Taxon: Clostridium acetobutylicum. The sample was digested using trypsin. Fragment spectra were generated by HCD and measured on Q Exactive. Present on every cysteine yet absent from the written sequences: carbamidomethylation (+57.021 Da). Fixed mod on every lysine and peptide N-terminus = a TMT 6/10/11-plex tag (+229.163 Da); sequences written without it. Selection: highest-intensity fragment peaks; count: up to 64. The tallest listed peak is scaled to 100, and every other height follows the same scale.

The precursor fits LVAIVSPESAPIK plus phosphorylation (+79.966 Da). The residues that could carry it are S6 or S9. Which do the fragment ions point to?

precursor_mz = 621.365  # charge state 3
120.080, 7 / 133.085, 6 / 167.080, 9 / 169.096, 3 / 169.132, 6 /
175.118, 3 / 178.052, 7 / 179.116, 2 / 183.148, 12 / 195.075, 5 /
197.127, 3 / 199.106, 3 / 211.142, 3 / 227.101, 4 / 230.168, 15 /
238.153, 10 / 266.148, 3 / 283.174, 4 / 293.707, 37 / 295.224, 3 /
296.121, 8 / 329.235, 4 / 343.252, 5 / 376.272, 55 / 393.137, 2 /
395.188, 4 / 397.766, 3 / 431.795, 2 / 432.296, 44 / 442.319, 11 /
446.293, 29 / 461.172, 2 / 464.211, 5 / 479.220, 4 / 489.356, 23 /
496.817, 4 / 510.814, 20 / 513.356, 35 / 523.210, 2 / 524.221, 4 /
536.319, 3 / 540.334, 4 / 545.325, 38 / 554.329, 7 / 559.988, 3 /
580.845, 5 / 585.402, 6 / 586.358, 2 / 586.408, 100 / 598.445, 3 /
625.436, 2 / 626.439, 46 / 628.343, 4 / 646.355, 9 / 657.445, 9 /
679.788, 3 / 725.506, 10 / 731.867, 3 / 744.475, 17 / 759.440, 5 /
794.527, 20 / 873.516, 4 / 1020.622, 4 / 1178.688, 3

Placement on S6 fits y5 at 744.475 and y6 at 873.516; placement on S9 does not. The site of modification is S6; the peptide is LVAIVS[+79.9663]PESAPIK.

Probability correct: 99%
Annotation: 169.096 is internal AP; 183.148 is internal PI-CO; 199.106 is internal PE-CO; 211.142 is internal PI; 227.101 is internal PE; 230.168 is cleaved tag; 293.707 is y3++; 343.252 is b1; 376.272 is y1; 442.319 is b2; 489.356 is y2; 513.356 is b3; 586.408 is y3; 598.445 is a4; 626.439 is b4; 657.445 is y4; 725.506 is b5; 744.475 is y5; 794.527 is b6-H3PO4; 873.516 is y6; 1020.622 is b8-H3PO4; 1178.688 is b10-H3PO4